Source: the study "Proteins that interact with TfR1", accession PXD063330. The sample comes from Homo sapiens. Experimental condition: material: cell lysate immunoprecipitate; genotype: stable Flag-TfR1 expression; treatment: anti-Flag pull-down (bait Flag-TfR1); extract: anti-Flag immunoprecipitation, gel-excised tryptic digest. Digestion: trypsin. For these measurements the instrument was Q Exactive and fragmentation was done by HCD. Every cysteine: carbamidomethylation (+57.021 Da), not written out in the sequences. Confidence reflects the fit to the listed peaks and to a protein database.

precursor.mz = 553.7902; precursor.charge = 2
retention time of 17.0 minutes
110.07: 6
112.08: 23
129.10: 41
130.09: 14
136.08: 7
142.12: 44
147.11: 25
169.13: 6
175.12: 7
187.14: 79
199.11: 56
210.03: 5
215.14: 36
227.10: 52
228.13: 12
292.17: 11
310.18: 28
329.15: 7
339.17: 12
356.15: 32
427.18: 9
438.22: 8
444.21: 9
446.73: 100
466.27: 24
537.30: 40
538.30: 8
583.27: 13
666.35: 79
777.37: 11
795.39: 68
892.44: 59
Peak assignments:
| m/z | ion |
|---|---|
| 147.11 | y1 |
| 310.18 | y2 |
| 466.27 | y3 |
| 537.30 | y4 |
| 666.35 | y5 |
| 795.39 | y6 |
| 892.44 | y7 |
| 446.73 | y7++ |
| 215.14 | b2 |
| 129.10 | y1-H2O |
| 130.09 | y1-NH3 |
| 292.17 | y2-H2O |
| 777.37 | y6-H2O |
| 187.14 | a2 |
| 199.11 | TP internal |
| 227.10 | PE internal |
| 228.13 | AK(+27.99) internal |
| 356.15 | PEE internal |
| 427.18 | PEEA internal |
| 583.27 | PEEAK(+27.99) internal |
| 136.08 | imm(Y) |
Ranking:
* ITPEEAK(+27.99)YK (prob. 90%)
Formula: C50H79N11O17
Share of listed intensity explained: 86%
Protein match: Small ribosomal subunit protein eS4, X isoform (RPS4X, P62701)
Protein positions: 114-122